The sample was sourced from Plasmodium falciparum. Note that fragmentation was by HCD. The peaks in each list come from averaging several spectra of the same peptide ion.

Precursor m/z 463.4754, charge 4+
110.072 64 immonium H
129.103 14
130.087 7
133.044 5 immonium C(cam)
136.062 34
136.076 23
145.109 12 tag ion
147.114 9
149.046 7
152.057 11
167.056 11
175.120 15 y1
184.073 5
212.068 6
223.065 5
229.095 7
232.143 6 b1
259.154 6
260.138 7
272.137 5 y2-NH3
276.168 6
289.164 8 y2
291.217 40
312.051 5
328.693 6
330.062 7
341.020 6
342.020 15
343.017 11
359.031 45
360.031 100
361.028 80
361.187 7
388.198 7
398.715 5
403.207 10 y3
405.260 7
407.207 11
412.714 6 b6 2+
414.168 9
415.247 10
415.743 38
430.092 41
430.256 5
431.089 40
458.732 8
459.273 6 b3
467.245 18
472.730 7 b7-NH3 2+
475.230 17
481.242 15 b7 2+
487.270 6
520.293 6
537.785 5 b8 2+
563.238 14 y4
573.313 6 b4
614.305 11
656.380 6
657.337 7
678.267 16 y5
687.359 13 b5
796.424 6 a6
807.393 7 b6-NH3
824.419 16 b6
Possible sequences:
  [+144.1021]-SINNNHHLVDC[+57.0215]NNR (0.99)
Modified residues: an iTRAQ 4-plex tag on the N-terminus and carbamidomethylation on C11
Elemental formula: C71[13C]3H119N28[15N]O25S
Explained intensity: 25%
Bonds covered: 12 of 13